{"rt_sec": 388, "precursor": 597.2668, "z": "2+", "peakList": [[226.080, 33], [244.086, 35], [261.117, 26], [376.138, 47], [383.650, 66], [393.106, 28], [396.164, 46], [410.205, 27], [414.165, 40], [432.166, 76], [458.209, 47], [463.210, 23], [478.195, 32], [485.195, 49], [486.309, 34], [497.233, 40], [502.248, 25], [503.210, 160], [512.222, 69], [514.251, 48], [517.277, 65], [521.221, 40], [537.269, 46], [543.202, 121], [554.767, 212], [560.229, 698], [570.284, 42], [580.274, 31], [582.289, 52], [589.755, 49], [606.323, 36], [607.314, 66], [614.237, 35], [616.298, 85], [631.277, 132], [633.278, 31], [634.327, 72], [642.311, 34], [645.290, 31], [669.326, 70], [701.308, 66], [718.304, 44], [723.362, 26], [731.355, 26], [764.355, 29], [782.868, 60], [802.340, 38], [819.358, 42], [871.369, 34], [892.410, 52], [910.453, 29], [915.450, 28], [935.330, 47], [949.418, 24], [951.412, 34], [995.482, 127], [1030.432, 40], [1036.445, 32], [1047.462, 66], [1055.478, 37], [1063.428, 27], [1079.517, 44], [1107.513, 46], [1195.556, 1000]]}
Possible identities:
* ISSSTSAPSDNQ - very strong
Modified residues: none
Chemical formula: C46H76N14O23
Theoretical neutral mass: 1192.5208 Da
Precursor mass error: -1.4 ppm
Backbone bonds with an ion: 7 of 11
Precursor neutral mass: 1192.519 Da
Peptide ends: one end was not made by the enzyme
Fragment assignments:
261.117	y2
414.165	internal-PSDN
543.202	y5-NH3
560.229	y5
614.237	y6-NH3
616.298	b7-H2O
631.277	y6
718.304	y7
731.355	b8
819.358	y8
1030.432	b11-NH3
1047.462	b11
1063.428	y11-NH3

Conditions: Organism: Sus scrofa domesticus. The sample: material: wound fluid from dressing; time: 24 hours post infection (day 1); extract: endogenous peptides (30 kDa filtrate). Protease for the digest: trypsin. For these measurements the instrument was timsTOF HT.